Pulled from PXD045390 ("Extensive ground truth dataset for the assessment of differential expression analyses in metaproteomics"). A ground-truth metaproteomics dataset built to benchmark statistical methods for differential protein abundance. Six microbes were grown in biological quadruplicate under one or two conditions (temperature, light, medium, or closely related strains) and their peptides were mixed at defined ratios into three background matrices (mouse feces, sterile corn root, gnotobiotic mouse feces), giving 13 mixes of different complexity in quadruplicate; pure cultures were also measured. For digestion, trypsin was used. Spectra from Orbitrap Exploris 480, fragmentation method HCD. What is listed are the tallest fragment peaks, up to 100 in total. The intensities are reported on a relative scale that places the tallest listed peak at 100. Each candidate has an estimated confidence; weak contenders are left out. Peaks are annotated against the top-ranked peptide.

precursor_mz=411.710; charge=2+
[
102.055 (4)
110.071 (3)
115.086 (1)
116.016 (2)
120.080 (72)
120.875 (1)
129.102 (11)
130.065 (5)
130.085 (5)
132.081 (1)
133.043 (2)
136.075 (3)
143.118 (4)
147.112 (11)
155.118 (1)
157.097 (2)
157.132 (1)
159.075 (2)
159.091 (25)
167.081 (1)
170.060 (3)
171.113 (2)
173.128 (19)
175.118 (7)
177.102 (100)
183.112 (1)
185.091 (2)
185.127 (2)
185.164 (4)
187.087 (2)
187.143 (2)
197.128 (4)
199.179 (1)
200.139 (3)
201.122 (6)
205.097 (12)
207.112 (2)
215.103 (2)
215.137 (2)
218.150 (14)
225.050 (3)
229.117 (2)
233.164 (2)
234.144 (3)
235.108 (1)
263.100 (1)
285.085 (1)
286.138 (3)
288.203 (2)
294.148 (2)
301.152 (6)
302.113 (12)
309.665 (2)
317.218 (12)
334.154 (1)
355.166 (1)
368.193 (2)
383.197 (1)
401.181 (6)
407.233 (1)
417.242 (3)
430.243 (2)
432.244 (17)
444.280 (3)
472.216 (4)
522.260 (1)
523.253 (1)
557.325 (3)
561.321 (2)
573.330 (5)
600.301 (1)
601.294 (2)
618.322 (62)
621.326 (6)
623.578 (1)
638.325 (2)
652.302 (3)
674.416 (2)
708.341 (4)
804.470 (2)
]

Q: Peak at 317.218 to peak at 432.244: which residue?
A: The step is 115.026; aspartate (D) has residue mass 115.027 and matches it.

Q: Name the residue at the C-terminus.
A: Lysine (K).

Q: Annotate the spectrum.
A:
immonium F: 120.08
y1-H2O: 129.10
y1-NH3: 130.09
internal VA-CO: 143.12
y1: 147.11
immonium W: 159.09
internal VA: 171.11
a2: 177.10
b2-H2O: 187.09
y2-H2O: 200.14
y2-NH3: 201.12
b2: 205.10
internal DV: 215.10
y2: 218.15
internal DVA: 286.14
y5-NH3 2+: 301.15
internal WD: 302.11
y5 2+: 309.67
y3: 317.22
internal FW: 334.15
y6 2+: 383.20
internal WDV: 401.18
y4: 432.24
internal WDVA: 472.22
y5-NH3: 601.29
y5: 618.32

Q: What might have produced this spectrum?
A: GFWDVAK
Certainty: 0.99

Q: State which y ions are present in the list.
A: y1, y2, y3, y4, y5 and y6.